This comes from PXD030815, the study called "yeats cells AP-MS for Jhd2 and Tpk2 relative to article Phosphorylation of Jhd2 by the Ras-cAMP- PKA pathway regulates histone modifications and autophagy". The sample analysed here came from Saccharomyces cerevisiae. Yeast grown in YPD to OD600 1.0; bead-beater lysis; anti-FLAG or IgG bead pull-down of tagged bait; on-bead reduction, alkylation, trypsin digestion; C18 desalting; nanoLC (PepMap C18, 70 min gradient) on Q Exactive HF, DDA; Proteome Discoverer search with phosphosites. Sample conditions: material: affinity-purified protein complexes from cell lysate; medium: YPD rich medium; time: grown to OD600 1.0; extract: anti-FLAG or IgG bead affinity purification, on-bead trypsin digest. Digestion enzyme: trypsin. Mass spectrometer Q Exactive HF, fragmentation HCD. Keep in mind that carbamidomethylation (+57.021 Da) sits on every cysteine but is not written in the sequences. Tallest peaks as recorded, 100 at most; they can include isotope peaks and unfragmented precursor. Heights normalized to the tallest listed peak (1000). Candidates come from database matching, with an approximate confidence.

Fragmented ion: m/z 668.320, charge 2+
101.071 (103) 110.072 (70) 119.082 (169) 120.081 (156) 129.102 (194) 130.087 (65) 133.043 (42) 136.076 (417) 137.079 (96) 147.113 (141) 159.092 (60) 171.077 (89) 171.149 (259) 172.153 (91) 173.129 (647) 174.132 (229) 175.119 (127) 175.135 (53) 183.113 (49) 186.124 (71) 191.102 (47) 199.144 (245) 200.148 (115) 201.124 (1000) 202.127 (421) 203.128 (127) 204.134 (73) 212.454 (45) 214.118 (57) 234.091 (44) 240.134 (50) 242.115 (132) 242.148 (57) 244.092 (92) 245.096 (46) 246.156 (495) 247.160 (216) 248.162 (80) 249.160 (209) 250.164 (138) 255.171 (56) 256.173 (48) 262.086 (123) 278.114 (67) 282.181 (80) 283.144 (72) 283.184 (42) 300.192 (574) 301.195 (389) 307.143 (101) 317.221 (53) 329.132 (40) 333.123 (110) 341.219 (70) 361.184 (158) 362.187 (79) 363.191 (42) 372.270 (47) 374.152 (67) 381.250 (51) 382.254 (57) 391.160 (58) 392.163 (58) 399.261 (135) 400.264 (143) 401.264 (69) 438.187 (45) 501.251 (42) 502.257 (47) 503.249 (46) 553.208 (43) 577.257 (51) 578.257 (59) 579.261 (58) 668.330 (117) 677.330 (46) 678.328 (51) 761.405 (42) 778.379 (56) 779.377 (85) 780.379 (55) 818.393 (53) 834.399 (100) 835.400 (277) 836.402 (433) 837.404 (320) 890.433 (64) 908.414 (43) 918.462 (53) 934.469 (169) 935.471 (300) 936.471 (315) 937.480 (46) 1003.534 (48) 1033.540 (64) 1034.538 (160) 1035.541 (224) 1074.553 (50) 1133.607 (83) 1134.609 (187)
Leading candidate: TCALECANVLGK [55%]
Identified fragments: {"147.113": "y1", "317.221": "y3", "761.405": "y7", "890.433": "y8", "1003.534": "y9", "502.257": "y9 2+", "1074.553": "y10", "262.086": "b2", "333.123": "b3", "129.102": "y1-H2O", "130.087": "y1-NH3", "186.124": "y2-H2O", "300.192": "y3-NH3", "399.261": "y4-NH3", "234.091": "a2", "133.043": "imm C(cam)"}